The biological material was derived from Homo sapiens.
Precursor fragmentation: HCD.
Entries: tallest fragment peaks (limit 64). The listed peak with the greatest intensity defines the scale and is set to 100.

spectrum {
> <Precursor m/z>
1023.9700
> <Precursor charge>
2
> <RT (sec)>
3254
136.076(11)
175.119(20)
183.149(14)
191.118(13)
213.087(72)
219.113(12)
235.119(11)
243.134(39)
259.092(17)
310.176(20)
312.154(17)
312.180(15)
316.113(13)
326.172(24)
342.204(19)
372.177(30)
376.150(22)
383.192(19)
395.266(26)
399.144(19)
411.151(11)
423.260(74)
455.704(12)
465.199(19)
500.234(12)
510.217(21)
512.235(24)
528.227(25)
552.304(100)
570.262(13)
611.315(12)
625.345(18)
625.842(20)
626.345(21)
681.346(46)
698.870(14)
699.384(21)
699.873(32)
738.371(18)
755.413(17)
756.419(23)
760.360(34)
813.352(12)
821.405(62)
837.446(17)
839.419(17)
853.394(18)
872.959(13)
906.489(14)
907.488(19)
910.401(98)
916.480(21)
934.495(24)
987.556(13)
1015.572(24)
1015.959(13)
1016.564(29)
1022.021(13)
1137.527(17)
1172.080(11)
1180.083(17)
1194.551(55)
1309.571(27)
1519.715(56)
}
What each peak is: 175.119 -> y1 +R, 312.180 -> y2 +H, 570.262 -> y4 +EE, 813.352 -> y6 +NE, 1194.551 -> y10, 1309.571 -> y11 +D, 1519.715 -> y13 +PI, 760.360 -> y13 2+, 213.087 -> b2 +PD, 312.154 -> b3 +V, 528.227 -> b5 +SE, 738.371 -> b7 +PI, 853.394 -> b8 +D, 910.401 -> b9 +G, 1137.527 -> b11 +LN, 510.217 -> b5-H2O, 500.234 -> a5, 326.172 -> internal-PID, 383.192 -> internal-PIDG
Call: PDVSEPIDGLNPNEEEHR [secure, 99%]
Modifications: none | Mass error: -1.7 ppm | Bond coverage: 11 of 17 | Protein: Platelet glycoprotein 4 (CD36, P16671) | Position in protein: 351-368 | Species: Homo sapiens | Measured neutral mass: 2045.925 Da